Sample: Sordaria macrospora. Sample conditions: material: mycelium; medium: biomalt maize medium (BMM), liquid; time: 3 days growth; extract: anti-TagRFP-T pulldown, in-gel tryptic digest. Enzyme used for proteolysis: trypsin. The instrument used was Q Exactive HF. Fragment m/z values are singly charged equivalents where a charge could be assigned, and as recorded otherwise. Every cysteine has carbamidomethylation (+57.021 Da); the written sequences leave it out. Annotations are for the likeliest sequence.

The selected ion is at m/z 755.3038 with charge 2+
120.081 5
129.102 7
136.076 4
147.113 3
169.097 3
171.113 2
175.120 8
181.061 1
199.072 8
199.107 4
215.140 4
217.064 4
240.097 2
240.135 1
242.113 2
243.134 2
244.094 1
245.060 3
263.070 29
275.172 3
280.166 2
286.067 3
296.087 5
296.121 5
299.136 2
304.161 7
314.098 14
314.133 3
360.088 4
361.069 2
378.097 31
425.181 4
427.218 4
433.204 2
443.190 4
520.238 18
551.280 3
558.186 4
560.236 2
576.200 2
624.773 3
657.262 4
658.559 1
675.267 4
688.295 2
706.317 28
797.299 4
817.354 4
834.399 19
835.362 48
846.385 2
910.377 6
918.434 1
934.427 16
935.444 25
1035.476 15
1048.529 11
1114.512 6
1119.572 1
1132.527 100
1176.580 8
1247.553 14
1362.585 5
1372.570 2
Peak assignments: y9 at 1132.527 | y6 at 835.362 | b3 at 378.097 | b2 at 263.070 | y5 at 706.317 | y4 at 520.238 | y7 at 934.427 | y8 at 1035.476 | b3-CH4SO at 314.098 | y10 at 1247.553 | y1 at 175.120 | b2-CH4SO at 199.072 | y2 at 304.161 | y9-H2O at 1114.512 | y11 at 1362.585 | b3-H2O at 360.088 | int(PTVE) at 427.218 | y6-H2O at 817.354 | int(PT) at 199.107 | b6 at 675.267 | b5-H2O at 558.186 | b6-H2O at 657.262 | b2-H2O at 245.060 | int(DPT) at 314.133 | y3 at 433.204 | int(PT-CO) at 171.113 | b5 at 576.200
Best candidate: M[+15.9949]DDPTVEWSEER
Probability: 90%
Molecular formula: C62H92N16O26S; Calculated monoisotopic mass: 1508.6089 Da; Share of listed intensity explained: 71%; Bonds covered: 11 of 11; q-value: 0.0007; From protein: Elongation factor 1-alpha (SMACR_03426, A0A8S8ZCE2); Location: 449-460; Protein's organism: Sordaria macrospora; Observed mass: 1508.593 Da; Order taken from the database: none